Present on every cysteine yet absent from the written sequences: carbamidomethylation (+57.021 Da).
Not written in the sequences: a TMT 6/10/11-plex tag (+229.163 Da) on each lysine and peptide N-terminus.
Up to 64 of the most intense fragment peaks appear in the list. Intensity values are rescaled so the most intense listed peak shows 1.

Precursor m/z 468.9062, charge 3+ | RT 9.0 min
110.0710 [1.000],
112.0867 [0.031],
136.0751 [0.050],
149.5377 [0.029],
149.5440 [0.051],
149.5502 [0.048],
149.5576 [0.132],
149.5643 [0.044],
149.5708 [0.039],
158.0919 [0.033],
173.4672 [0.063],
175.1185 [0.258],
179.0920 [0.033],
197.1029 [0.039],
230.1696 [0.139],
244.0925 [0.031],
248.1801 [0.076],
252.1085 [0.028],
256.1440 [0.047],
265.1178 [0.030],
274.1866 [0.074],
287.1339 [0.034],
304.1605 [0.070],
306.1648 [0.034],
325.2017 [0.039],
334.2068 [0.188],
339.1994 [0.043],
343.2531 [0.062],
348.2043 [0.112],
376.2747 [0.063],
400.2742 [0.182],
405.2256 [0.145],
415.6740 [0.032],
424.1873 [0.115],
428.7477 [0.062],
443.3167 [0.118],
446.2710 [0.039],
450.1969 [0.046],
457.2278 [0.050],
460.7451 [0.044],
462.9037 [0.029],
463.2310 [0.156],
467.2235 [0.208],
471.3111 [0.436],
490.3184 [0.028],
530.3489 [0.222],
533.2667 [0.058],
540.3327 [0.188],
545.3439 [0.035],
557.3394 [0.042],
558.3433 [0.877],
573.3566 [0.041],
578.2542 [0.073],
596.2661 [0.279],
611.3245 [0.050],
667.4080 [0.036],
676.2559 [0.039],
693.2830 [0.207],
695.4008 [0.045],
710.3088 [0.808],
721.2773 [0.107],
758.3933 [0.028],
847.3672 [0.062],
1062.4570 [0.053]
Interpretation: LGASHNEYER
Conf.: almost certain, 99%
PTMs: only the fixed ones | Error: -2.0 ppm | Backbone bonds with an ion: 9 of 9 | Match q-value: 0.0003 | Source protein: Sodium/hydrogen exchanger (CTHT_0027200, G0S6X4) | Residues: 541-550
Identified fragments:
110.0710 [1.000] <imm. H>,
112.0867 [0.031] <imm. R-NH3>,
136.0751 [0.050] <imm. Y>,
149.5377 [0.029] <?>,
149.5440 [0.051] <?>,
149.5502 [0.048] <?>,
149.5576 [0.132] <?>,
149.5643 [0.044] <?>,
149.5708 [0.039] <?>,
158.0919 [0.033] <y1-NH3>,
173.4672 [0.063] <?>,
175.1185 [0.258] <y1>,
179.0920 [0.033] <?>,
197.1029 [0.039] <?>,
230.1696 [0.139] <cleaved tag>,
244.0925 [0.031] <internal-NE>,
248.1801 [0.076] <?>,
252.1085 [0.028] <internal-HN>,
256.1440 [0.047] <?>,
265.1178 [0.030] <?>,
274.1866 [0.074] <?>,
287.1339 [0.034] <y2-NH3>,
304.1605 [0.070] <y2>,
306.1648 [0.034] <?>,
325.2017 [0.039] <?>,
334.2068 [0.188] <?>,
339.1994 [0.043] <b5-H2O^2>,
343.2531 [0.062] <b1>,
348.2043 [0.112] <b5^2>,
376.2747 [0.063] <?>,
400.2742 [0.182] <b2>,
405.2256 [0.145] <b6^2>,
415.6740 [0.032] <y6-NH3^2>,
424.1873 [0.115] <y6^2>,
428.7477 [0.062] <?>,
443.3167 [0.118] <a3>,
446.2710 [0.039] <?>,
450.1969 [0.046] <y3-NH3>,
457.2278 [0.050] <?>,
460.7451 [0.044] <b7-H2O^2>,
462.9037 [0.029] <prec-H2O^3>,
463.2310 [0.156] <prec-NH3^3>,
467.2235 [0.208] <y3>,
471.3111 [0.436] <b3>,
490.3184 [0.028] <?>,
530.3489 [0.222] <a4>,
533.2667 [0.058] <?>,
540.3327 [0.188] <b4-H2O>,
545.3439 [0.035] <?>,
557.3394 [0.042] <?>,
558.3433 [0.877] <b4>,
573.3566 [0.041] <?>,
578.2542 [0.073] <y4-H2O>,
596.2661 [0.279] <y4>,
611.3245 [0.050] <?>,
667.4080 [0.036] <a5>,
676.2559 [0.039] <?>,
693.2830 [0.207] <y5-NH3>,
695.4008 [0.045] <b5>,
710.3088 [0.808] <y5>,
721.2773 [0.107] <?>,
758.3933 [0.028] <?>,
847.3672 [0.062] <y6>,
1062.4570 [0.053] <y9>

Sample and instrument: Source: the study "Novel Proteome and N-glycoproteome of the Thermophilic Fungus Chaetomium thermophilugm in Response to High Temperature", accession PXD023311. Derived from Thermochaetoides thermophila. The sample: strain: CGMCC 3.17990; material: mycelium; medium: CCM medium; time: 3 days growth; temperature: 30, 50 and 55 °C mixed in one TMT set; fraction: 7. Protein cleavage by trypsin. Recorded with HCD fragmentation (instrument: Q Exactive Plus).